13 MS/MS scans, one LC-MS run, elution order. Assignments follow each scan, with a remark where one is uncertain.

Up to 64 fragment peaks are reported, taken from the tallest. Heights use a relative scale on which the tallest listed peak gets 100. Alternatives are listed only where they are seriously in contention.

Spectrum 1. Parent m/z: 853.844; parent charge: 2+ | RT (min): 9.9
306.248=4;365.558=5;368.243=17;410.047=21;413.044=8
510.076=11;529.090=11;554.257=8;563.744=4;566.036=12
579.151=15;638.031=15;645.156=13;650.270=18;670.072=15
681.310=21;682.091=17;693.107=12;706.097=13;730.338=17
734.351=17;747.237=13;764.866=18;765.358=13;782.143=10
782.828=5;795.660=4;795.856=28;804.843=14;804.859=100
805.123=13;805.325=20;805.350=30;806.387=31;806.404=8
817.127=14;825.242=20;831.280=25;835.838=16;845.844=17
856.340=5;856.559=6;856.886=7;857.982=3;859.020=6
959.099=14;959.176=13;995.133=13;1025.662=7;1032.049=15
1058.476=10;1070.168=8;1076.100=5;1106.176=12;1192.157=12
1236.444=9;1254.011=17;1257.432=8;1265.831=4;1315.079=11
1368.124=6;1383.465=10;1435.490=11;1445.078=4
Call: RKT(ph)SQS(ph)EEEEAPR (0.40); or RKTS(ph)QS(ph)EEEEAPR (0.35); or RKT(ph)S(ph)QSEEEEAPR (0.10)
Organism: Homo sapiens
Labelled peaks, taking the likeliest candidate: 368.243 -> b3-H3PO4, 681.310 -> b5, 730.338 -> y6, 804.859 -> parent-H3PO4++, 831.280 -> b6-NH3, 1435.490 -> b11

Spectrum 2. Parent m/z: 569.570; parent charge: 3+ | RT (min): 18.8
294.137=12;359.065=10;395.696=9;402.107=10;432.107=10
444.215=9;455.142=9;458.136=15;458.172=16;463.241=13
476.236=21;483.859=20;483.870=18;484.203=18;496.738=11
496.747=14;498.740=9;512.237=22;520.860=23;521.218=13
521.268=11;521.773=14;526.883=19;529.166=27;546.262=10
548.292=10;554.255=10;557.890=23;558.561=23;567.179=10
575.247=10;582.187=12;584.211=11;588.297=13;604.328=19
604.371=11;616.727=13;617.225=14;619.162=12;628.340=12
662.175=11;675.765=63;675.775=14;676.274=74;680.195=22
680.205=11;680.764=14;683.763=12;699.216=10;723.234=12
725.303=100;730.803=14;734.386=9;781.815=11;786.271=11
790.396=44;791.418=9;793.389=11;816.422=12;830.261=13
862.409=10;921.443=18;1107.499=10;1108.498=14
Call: EQVY(ph)DAMGEKEEAK (0.99)
Organism: Homo sapiens
Labelled peaks: 395.696 -> y7++, 458.136 -> int. VY(ph)D, 476.236 -> y4, 483.870 -> y12+++, 484.203 -> y12+++ isotope, 496.738 -> y9++, 554.255 -> y10++, 582.187 -> b4-H2O, 604.328 -> y5, 675.765 -> y11++, 680.764 -> b11++, 725.303 -> y12++, 786.271 -> b6, 790.396 -> y7, 921.443 -> y8, 1107.499 -> y10, 1108.498 -> y10 isotope

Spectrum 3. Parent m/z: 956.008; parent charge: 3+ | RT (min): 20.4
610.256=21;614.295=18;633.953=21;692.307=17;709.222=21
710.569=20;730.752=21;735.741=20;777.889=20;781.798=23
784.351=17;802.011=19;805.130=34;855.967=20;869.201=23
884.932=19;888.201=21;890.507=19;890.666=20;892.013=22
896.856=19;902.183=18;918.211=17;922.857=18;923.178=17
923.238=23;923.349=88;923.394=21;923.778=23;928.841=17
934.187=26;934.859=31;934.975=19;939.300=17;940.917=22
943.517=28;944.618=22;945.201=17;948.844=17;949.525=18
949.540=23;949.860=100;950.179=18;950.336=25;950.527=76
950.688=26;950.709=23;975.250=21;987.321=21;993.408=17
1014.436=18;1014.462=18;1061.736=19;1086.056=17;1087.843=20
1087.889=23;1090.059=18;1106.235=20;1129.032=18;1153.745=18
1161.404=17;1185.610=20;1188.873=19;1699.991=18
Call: not identified

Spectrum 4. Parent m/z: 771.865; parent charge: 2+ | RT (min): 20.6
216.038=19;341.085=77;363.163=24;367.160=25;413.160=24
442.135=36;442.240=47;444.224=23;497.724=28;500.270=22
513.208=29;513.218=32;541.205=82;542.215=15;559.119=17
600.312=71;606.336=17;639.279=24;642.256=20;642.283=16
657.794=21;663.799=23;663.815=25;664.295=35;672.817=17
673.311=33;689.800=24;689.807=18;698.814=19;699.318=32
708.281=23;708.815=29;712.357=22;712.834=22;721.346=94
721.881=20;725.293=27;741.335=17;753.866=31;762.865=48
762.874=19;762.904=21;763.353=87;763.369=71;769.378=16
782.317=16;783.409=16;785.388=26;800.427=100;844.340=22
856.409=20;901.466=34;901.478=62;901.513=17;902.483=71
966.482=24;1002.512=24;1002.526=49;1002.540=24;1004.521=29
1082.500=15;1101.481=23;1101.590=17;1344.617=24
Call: TPY(ph)VTTTVSAHSAK (0.99)
Organism: Homo sapiens
Labelled peaks: 442.135 -> b3, 442.240 -> y4, 513.208 -> a4, 541.205 -> b4, 600.312 -> y6, 642.256 -> b5, 663.815 -> y12-H2O++, 664.295 -> y12-NH3++, 672.817 -> y12++, 689.807 -> b13-H2O++, 698.814 -> b13++, 699.318 -> b13++ isotope, 712.834 -> y13-NH3++, 721.346 -> y13++, 725.293 -> b6-H2O, 762.865 -> parent-H2O++, 763.353 -> parent-NH3++, 783.409 -> y8-NH3, 800.427 -> y8, 844.340 -> b7, 901.478 -> y9, 902.483 -> y9 isotope, 1002.526 -> y10, 1101.481 -> b10, 1101.590 -> y11, 1344.617 -> y12

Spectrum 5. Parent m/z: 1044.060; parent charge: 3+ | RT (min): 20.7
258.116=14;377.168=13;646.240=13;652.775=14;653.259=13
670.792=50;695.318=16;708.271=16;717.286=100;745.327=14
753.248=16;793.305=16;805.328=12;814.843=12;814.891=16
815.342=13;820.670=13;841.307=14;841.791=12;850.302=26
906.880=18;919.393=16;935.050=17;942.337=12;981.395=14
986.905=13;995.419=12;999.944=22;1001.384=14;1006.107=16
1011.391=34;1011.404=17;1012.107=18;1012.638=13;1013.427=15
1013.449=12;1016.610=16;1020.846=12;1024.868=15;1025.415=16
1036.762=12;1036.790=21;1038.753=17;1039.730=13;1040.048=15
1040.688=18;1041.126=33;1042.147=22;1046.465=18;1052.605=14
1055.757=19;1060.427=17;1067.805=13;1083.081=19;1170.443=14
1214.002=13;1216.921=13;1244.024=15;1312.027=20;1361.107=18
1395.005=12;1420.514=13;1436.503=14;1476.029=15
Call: ASHPTAESSSEQGASEADIDSDSGY(ph)C(cam)S(ph)PK (0.10); or AQKEEEEEEEGS(ph)PQEEEEEEEEENR (0.10); or ASHPTAESSSEQGASEADIDS(ph)DSGYC(cam)S(ph)PK (0.05); or ASHPTAESSSEQGAS(ph)EADIDSDSGYC(cam)S(ph)PK (0.05)
Labelled peaks, taking the likeliest candidate: 670.792 -> b14++, 805.328 -> b17-H2O++, 919.393 -> b19-H2O++, 1011.391 -> parent-H3PO4+++, 1395.005 -> b27-H3PO4++

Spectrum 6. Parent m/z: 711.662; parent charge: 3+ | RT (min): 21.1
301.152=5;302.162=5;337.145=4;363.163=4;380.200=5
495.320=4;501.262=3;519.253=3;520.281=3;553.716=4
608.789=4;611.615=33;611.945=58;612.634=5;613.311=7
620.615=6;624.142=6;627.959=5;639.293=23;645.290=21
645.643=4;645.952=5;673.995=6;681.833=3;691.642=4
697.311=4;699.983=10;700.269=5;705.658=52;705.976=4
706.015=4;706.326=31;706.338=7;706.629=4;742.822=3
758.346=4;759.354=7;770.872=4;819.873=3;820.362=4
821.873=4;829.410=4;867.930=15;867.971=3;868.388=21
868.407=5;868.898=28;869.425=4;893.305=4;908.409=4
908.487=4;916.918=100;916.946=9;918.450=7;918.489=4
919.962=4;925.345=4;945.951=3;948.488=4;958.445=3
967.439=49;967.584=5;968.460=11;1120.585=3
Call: AQTPPGPSLSGSKS(ph)PC(cam)PQEK (0.90)
Organism: Homo sapiens
Labelled peaks: 301.152 -> b3, 501.262 -> y4, 611.615 -> y17+++, 611.945 -> y17+++ isotope, 645.290 -> y18+++, 705.658 -> parent-H2O+++, 705.976 -> parent-NH3+++, 742.822 -> y13++, 758.346 -> y6, 770.872 -> y15-H3PO4++, 819.873 -> y15++, 867.930 -> y17-H3PO4++, 868.388 -> y16++, 908.409 -> y17-NH3++, 916.918 -> y17++, 918.450 -> b10-H2O, 925.345 -> y7, 958.445 -> y18-H2O++, 967.439 -> y18++

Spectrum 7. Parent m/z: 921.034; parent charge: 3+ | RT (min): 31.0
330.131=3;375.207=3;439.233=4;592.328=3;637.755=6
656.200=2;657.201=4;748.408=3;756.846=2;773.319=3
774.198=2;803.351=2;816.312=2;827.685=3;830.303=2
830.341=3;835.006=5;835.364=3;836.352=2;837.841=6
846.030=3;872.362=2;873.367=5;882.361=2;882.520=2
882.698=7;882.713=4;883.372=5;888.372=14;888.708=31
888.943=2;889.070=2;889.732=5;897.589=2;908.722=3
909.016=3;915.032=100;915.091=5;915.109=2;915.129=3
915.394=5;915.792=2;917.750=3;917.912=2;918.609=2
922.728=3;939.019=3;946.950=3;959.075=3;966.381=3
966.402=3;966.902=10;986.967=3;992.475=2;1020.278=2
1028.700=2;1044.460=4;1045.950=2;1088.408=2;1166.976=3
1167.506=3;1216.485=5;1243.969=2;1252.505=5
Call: EEATY(ph)GVWAERDS(ph)DDERPSFGGK (0.85); or EEAT(ph)YGVWAERDS(ph)DDERPSFGGK (0.05)
Organism: Homo sapiens
Labelled peaks, taking the likeliest candidate: 330.131 -> b3, 439.233 -> y8++, 637.755 -> y11++, 656.200 -> b5-H2O, 748.408 -> y7, 773.319 -> y13++, 830.303 -> b7, 835.006 -> y21+++, 837.841 -> y14++, 873.367 -> y15++, 888.372 -> parent-H3PO4+++, 888.708 -> parent-H3PO4+++ isotope, 915.032 -> parent-H2O+++, 966.402 -> y16++, 992.475 -> y9, 1044.460 -> y18++, 1167.506 -> y20-H3PO4++, 1216.485 -> y20++

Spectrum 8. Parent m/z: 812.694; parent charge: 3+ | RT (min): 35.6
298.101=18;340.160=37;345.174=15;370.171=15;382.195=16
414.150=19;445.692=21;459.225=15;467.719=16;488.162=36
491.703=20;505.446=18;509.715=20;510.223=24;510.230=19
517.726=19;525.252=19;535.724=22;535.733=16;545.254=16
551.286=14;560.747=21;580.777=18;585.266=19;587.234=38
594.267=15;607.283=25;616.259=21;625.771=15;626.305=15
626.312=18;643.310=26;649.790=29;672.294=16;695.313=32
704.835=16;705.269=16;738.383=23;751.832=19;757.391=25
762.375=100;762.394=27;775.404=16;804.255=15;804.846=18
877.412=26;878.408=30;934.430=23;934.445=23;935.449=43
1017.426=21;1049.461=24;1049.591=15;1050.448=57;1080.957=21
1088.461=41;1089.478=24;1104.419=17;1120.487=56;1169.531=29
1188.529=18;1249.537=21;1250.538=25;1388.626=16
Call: GATGATTTIY(ph)AVEADGDPNAGFEK (0.85)
Organism: Homo sapiens
Labelled peaks: 340.160 -> b5-H2O, 459.225 -> b6, 467.719 -> y9++, 551.286 -> y5, 560.747 -> y11++, 616.259 -> y12-H2O++, 643.310 -> b8-H2O, 762.375 -> y7, 877.412 -> y8, 934.430 -> y9, 1017.426 -> b10, 1049.461 -> y10, 1088.461 -> b11, 1120.487 -> y11, 1169.531 -> b12-H2O, 1249.537 -> y12, 1250.538 -> y12 isotope

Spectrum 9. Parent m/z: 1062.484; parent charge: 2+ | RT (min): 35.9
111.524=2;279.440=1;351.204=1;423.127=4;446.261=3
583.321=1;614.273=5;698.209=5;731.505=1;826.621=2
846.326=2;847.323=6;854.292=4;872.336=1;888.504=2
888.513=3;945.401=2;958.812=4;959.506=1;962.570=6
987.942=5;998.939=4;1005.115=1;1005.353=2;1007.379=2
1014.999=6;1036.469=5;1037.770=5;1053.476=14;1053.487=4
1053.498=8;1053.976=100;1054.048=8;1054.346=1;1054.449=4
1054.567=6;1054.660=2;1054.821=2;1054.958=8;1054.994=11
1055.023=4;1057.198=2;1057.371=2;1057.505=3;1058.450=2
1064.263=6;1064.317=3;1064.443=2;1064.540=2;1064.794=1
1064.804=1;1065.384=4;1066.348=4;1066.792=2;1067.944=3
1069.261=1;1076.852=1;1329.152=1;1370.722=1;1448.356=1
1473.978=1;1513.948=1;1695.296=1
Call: QEQIDNQY(ph)HSLLELGEK (0.50); or QEQIDNQYHS(ph)LLELGEK (0.05)
Labelled peaks, taking the likeliest candidate: 446.261 -> y4, 614.273 -> b5, 888.504 -> y8, 1053.476 -> parent-H2O++, 1053.976 -> parent-NH3++

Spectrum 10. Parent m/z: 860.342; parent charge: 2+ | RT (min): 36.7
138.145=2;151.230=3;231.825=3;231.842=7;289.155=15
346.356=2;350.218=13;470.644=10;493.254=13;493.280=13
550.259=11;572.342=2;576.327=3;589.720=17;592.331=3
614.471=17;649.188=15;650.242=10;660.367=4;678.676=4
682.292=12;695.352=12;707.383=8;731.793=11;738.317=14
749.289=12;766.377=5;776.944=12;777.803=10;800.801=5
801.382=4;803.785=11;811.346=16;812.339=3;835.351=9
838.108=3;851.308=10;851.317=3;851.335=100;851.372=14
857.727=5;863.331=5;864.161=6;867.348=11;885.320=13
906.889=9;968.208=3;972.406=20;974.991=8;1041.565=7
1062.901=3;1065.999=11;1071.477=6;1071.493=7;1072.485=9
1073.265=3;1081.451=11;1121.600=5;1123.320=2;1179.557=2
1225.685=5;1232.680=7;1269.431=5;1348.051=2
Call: EEFY(ph)VHY(ph)VGFNR (0.90)
Organism: Homo sapiens
Labelled peaks: 493.254 -> y4, 592.331 -> y5, 649.188 -> b4, 811.346 -> parent-H3PO4++, 835.351 -> y6, 851.335 -> parent-H2O++, 885.320 -> b6, 972.406 -> y7, 1071.477 -> y8

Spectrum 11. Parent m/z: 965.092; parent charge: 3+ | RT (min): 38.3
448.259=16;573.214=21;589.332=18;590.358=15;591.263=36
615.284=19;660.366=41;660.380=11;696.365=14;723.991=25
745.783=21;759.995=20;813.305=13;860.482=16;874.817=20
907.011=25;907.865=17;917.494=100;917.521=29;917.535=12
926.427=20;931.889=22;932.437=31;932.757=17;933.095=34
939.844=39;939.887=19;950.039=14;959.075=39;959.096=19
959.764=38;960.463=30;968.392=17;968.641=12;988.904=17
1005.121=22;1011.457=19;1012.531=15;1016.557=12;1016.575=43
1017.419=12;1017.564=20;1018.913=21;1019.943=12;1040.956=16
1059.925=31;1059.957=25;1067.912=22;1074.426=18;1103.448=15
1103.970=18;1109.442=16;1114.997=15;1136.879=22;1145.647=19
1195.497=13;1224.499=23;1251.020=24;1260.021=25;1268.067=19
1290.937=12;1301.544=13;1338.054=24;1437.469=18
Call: AISVRGDS(ph)EEAS(ph)GAEEEVGTVAAAATAGK (0.45); or AIS(ph)VRGDSEEAS(ph)GAEEEVGTVAAAATAGK (0.35); or AIS(ph)VRGDS(ph)EEASGAEEEVGTVAAAATAGK (0.05)
Organism: Homo sapiens
Labelled peaks, taking the likeliest candidate: 589.332 -> y7, 660.366 -> y8, 745.783 -> b14++, 860.482 -> y10, 874.817 -> b16++, 917.494 -> y11, 932.437 -> parent-H3PO4+++, 939.887 -> b18-H3PO4++, 959.075 -> parent-H2O+++, 968.392 -> b19-H3PO4++, 1016.575 -> y12, 1018.913 -> b20-H3PO4++, 1067.912 -> b20++, 1103.970 -> b22-H3PO4++, 1195.497 -> b11, 1251.020 -> b25-NH3++, 1301.544 -> b26-NH3++

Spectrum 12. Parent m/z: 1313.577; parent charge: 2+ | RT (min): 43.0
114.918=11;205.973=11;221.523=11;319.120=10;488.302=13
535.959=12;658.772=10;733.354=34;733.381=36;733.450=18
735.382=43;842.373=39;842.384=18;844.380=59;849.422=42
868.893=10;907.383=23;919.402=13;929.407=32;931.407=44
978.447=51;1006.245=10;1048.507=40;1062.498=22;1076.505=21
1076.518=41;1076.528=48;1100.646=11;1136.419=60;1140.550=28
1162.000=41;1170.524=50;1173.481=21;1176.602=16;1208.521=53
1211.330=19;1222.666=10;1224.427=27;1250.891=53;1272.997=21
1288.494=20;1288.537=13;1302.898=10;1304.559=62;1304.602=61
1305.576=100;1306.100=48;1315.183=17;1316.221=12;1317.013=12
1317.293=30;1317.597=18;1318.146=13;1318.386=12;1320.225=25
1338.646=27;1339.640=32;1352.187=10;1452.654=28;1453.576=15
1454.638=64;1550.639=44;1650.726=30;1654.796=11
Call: LVEYDIDEVVYDEDSPY(ph)QNIK (0.90)
Organism: Homo sapiens
Labelled peaks: 733.381 -> b6, 842.384 -> y6, 929.407 -> y7, 1076.518 -> b9, 1173.481 -> y9, 1288.494 -> y10, 1304.559 -> parent-H2O++, 1338.646 -> b11, 1339.640 -> b11 isotope, 1550.639 -> y12

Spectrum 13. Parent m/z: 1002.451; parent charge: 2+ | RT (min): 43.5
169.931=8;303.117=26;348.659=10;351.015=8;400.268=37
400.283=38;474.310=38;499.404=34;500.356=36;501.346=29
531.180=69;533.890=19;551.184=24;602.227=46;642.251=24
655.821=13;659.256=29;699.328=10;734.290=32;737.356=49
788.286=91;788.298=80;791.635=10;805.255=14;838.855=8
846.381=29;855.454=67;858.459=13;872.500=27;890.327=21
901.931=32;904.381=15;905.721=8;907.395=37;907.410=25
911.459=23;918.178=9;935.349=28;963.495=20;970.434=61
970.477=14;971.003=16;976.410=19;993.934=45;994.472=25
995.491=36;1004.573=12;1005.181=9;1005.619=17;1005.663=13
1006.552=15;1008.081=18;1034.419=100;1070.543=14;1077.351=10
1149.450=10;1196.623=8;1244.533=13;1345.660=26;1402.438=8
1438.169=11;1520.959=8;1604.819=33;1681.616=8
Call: (ac)-MQNDAGEFVDLY(ph)VPRK (0.99)
Organism: Homo sapiens
Labelled peaks: 400.268 -> y3, 531.180 -> b4, 602.227 -> b5, 659.256 -> b6, 737.356 -> y12++, 788.286 -> b7, 855.454 -> y6, 907.410 -> y15-NH3++, 935.349 -> b8, 970.477 -> y7, 993.934 -> parent-NH3++, 1034.419 -> b9, 1149.450 -> b10, 1244.533 -> b11-H2O, 1345.660 -> y10

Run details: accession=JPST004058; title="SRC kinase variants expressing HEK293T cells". Origin (species): Homo sapiens. Sample conditions: strain: HEK293T; material: cell lysate; extract: TiO2 phosphopeptide enrichment. The enzyme used for digestion was trypsin.